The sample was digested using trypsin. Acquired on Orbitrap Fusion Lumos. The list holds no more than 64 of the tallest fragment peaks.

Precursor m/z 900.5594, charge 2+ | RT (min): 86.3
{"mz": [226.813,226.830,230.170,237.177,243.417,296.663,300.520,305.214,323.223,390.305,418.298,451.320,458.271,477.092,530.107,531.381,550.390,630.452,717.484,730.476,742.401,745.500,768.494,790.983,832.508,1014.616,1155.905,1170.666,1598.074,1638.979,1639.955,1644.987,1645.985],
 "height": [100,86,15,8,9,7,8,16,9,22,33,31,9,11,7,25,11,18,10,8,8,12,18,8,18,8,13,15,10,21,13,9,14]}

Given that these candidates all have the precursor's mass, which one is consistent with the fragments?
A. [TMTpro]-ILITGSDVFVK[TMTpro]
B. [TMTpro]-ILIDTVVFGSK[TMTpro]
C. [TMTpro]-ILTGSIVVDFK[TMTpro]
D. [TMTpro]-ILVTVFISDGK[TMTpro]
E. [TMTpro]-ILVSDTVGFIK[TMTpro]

E: [TMTpro]-ILVSDTVGFIK[TMTpro]. Compare the matched b and y ions: 5 for A, 3 for B, 3 for C, 5 for D and 8 for E.

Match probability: 99%
Assignments: 305.214: cleaved tag; 390.305: a1; 418.298: b1; 451.320: y1; 531.381: b2; 630.452: b3; 717.484: b4; 768.494: y4; 832.508: b5; 1014.616: b7-H2O; 1170.666: y8